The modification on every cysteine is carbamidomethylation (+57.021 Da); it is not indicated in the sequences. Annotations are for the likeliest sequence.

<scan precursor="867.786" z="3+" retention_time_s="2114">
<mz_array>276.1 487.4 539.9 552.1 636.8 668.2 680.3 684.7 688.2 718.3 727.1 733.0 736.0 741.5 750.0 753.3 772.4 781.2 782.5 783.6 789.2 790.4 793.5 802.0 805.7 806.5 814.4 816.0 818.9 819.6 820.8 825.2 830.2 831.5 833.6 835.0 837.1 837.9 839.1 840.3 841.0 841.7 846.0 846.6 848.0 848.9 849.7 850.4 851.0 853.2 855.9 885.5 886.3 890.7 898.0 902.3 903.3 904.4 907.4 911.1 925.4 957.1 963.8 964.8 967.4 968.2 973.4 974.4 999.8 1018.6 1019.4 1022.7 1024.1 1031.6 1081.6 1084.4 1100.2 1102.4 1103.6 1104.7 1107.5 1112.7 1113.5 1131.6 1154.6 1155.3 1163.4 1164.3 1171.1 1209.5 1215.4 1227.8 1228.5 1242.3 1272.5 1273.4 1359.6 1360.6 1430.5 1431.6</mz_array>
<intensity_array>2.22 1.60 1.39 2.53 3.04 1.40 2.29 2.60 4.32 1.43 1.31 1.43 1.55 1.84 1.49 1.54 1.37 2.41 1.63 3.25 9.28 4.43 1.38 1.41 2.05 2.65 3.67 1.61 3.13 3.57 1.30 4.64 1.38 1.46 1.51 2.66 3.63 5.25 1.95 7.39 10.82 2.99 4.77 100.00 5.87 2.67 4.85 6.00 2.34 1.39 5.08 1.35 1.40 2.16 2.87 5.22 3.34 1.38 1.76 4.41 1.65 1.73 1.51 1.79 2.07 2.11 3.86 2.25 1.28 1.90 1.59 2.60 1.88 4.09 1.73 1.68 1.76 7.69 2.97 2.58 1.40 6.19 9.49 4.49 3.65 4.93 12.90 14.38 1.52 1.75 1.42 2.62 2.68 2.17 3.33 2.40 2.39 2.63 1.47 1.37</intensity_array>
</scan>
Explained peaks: 636.8 -> y12++ | 680.3 -> y13++ | 781.2 -> b6+ | 789.2 -> y7+ | 850.4 -> b16++ | 902.3 -> y8+ | 903.3 -> y8+ iso1 | 967.4 -> y19++ | 973.4 -> y9+ | 974.4 -> y9+ iso1 | 1031.6 -> y20++ | 1102.4 -> y10+ | 1103.6 -> y10+ iso1 | 1113.5 -> y21++ | 1163.4 -> y22++ | 1164.3 -> b22++ | 1272.5 -> y12+ | 1273.4 -> y12+ iso1 | 1359.6 -> y13+
Interpretation: M(ox)KTYQLM(ox)ATAASGIEAITGNELKK
Confidence: firm, 99%
Mods: oxidation on M1 and oxidation on M7 | Matched intensity: 24% | Bond coverage: 12 of 23 | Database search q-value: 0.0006 | Source protein: Putative N6-adenine-specific DNA methylase (C8U37_10954, A0A2T5IKE1) | Protein's organism: Trichococcus patagoniensis

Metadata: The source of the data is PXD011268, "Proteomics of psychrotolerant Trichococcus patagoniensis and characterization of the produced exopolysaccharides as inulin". The sample was taken from Trichococcus patagoniensis. Proteins were subjected to digestion with trypsin. Instrument: LTQ Orbitrap, CID. Expect fragment mass errors of up to 0.5 m/z.